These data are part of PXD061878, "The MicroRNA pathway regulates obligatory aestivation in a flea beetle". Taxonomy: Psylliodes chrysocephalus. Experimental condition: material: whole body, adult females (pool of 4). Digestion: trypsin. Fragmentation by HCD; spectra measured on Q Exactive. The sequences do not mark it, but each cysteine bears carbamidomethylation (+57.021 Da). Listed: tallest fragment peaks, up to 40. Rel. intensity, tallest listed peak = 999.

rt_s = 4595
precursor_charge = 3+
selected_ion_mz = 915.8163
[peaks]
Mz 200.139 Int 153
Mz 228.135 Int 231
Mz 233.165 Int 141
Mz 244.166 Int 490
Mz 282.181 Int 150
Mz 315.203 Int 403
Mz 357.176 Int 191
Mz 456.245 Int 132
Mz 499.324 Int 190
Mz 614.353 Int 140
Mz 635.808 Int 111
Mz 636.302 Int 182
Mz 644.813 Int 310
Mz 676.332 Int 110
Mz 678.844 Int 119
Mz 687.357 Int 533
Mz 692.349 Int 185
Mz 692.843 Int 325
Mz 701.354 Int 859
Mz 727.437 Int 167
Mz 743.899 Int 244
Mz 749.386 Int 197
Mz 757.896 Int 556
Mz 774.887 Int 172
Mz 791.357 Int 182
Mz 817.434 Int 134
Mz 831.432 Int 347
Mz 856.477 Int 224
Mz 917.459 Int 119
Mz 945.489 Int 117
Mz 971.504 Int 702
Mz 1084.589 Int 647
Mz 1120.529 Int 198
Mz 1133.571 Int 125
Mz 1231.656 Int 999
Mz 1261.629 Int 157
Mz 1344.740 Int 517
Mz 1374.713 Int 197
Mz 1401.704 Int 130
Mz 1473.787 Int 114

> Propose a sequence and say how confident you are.
KAFEEADKNSPAIIFIDELDAIAPK, very high, 99%

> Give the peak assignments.
| m/z | ion |
|---|---|
| 1231.656 | y11 |
| 701.354 | b13++ |
| 971.504 | y9 |
| 1084.589 | y10 |
| 757.896 | b14++ |
| 1344.740 | y12 |
| 244.166 | y2 |
| 315.203 | y3 |
| 831.432 | b15++ |
| 692.843 | b13-NH3++ |
| 644.813 | b12++ |
| 856.477 | y8 |
| 1120.529 | b10 |
| 749.386 | b14-NH3++ |
| 499.324 | y5 |
| 692.349 | b13-H2O++ |
| 636.302 | b12-NH3++ |
| 791.357 | b7 |
| 727.437 | y7 |
| 200.139 | b2 |
| 282.181 | internal PAI |
| 614.353 | y6 |
| 1401.704 | b13 |
| 945.489 | b17++ |
| 635.808 | b12-H2O++ |
| 676.332 | b6 |

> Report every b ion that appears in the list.
b2, b6, b7, b10, b12, b13, b14, b15 and b17.

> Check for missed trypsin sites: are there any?
Yes, 2; the enzyme did not cut after K1 and K8.